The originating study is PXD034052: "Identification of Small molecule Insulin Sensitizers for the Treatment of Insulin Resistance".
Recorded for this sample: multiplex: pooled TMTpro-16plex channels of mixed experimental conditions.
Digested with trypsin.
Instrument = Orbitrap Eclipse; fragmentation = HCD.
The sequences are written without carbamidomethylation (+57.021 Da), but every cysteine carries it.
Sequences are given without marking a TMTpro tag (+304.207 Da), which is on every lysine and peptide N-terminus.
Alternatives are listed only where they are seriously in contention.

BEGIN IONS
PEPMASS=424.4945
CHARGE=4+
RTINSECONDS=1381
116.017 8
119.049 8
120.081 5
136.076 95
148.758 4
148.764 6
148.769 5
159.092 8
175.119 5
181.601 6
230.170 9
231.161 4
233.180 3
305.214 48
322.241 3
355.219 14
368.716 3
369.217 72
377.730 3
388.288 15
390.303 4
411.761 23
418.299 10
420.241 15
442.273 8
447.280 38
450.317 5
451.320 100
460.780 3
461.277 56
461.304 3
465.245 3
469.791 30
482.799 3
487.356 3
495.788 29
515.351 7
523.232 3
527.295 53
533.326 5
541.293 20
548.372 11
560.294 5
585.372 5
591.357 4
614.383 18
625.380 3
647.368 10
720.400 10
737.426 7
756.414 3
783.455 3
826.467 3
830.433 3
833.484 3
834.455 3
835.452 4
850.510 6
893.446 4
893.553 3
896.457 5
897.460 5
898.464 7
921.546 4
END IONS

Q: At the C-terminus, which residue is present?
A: It is lysine (K).

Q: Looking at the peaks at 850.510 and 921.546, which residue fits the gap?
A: The separation is 71.036, consistent with alanine (A) at residue mass 71.037.

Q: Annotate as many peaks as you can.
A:
| m/z | ion |
|---|---|
| 451.32 | y1+ +K |
| 614.38 | y2+ +Y |
| 231.16 | b1++ +R |
| 737.43 | b3+ +FE |
| 369.22 | b3++ |
| 850.51 | b4+ +I |
| 921.55 | b5+ +A |
| 461.28 | b5++ |
| 541.29 | b6++ +C |
| 591.36 | b2-NH3+ |
| 720.40 | b3-NH3+ |
| 833.48 | b4-NH3+ |
| 893.55 | a5+ |
| 420.24 | p-NH3++++ |
| 120.08 | imm. F |
| 136.08 | imm. Y |
| 305.21 | intact tag |

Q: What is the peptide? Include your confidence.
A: RFEIACYK
Estimated confidence: 98%
Next best: -

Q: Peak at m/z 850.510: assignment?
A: The peak at m/z 850.510 is assigned to b4+, which represents the first 4 residues (RFEI), charge 1+.

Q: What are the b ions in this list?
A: b1, b3, b4, b5 and b6.

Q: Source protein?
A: Ribosome maturation protein SBDS (Sbds, P70122), residues 26 to 33.

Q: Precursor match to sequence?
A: Calc. m/z 424.4940, error +1.1 ppm.